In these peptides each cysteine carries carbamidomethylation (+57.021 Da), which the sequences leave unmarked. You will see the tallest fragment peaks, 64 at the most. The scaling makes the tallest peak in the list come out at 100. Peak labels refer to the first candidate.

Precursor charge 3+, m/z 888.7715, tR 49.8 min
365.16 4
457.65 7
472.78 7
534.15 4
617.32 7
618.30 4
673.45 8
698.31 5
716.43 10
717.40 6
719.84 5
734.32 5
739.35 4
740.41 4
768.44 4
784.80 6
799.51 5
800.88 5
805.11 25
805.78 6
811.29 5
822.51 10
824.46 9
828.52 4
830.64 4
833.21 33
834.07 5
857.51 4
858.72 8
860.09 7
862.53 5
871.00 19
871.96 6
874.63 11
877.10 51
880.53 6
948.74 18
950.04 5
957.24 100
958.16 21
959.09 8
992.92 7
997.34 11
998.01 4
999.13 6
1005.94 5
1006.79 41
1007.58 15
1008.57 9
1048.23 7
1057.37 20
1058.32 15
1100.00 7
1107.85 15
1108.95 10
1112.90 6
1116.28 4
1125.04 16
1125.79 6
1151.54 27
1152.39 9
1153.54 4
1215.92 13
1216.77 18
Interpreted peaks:
534.15,b5-H2O
673.45,y6 or b12 2+
734.32,b7-H2O
740.41,y12 2+
833.21,y14 2+
874.63,y15-H2O 2+
957.24,y16 2+
1006.79,y17 2+
1057.37,b10 or y18 2+
1107.85,y19 2+
1151.54,y20 2+
1215.92,y21 2+
First choice: FSESTTVFTGQCFIDRN[Deamidated]GKEVLK
Confidence in the match: 90%
Modifications: deamidation on N17
Formula: C117H182N30O39S
Calculated mass: 2663.2901 Da
Precursor mass error: +1.0 ppm
Share of listed intensity explained: 38%
Bonds covered: 7 of 22
Protein's organism: Gallus gallus
Residues the ladder does not order: F1-S2, F8-T9, G10-Q11, C12-K23

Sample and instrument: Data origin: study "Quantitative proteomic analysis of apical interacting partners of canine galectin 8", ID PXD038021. The sample was sourced from Canis lupus familiaris. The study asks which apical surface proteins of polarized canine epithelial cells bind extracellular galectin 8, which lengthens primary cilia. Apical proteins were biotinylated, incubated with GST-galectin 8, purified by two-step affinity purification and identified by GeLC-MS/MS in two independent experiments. Recorded for this sample: treatment: GST-galectin 8 pull-down; extract: apical biotinylation and two-step affinity purification. The protein sample was treated with trypsin for digestion. Instrument used: LTQ Orbitrap Elite. Fragmentation used: CID. Low-resolution MS/MS; allow 0.5 m/z on fragment masses.